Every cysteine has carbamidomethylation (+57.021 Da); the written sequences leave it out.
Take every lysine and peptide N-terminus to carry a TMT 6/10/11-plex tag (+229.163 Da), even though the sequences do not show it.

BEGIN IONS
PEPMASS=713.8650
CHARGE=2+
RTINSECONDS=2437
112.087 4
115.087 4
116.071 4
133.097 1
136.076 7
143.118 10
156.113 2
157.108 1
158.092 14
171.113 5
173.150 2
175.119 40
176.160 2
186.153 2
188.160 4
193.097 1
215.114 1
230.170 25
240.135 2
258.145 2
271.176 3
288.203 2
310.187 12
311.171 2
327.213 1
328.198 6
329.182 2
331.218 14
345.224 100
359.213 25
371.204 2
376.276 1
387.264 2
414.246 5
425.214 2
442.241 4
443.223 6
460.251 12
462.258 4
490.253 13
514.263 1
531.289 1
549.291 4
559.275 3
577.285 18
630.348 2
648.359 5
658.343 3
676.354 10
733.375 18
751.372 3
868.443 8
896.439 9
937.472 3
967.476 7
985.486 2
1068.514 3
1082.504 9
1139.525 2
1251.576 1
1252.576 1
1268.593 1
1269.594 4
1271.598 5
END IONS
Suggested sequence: EMSVGYAN[Deamidated]GIR
Chance of being right: 99%
Elemental formula: C58[13C]4H100N15[15N]O20S
Mass error: +2.1 ppm
Backbone bonds with an ion: 10 of 10
Source protein: Pyruvate dehydrogenase phosphatase regulatory subunit, mitochondrial (Pdpr, Q7TSQ8)
Protein positions: 654-664
Protein's organism: Mus musculus
Precursor neutral mass: 1425.715 Da
Order not fixed by the main ion series: none
Peak annotations:
112.087	R-NH3 immonium
136.076	Y immonium
143.118	int. GI-CO
157.108	y1-H2O
158.092	y1-NH3
171.113	int. GI
175.119	y1
230.170	intact tag
271.176	y2-NH3
288.203	y2
327.213	y3-H2O
328.198	y3-NH3
331.218	a1
345.224	y3
359.213	b1
442.241	y4-H2O
443.223	y4-NH3
460.251	y4
462.258	a2
490.253	b2
514.263	y5-NH3
531.289	y5
549.291	a3
559.275	b3-H2O
577.285	b3
648.359	a4
658.343	b4-H2O
676.354	b4
733.375	b5
751.372	y7
868.443	a6
896.439	b6
937.472	y9
967.476	b7
1068.514	y10
1082.504	b8
1139.525	b9

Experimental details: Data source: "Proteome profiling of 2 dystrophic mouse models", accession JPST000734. Origin (species): Mus musculus. The sample: strain: C57BL/6 background; material: tibialis anterior muscle; health: mixed: healthy and Duchenne muscular dystrophy models; time: 16 weeks of age; multiplexed genotypes: wild type, mdx, mdx52 (3 mice each); fraction: IEF fraction 19. Enzymatic digestion was performed using trypsin. Recorded with HCD fragmentation (instrument: Q Exactive).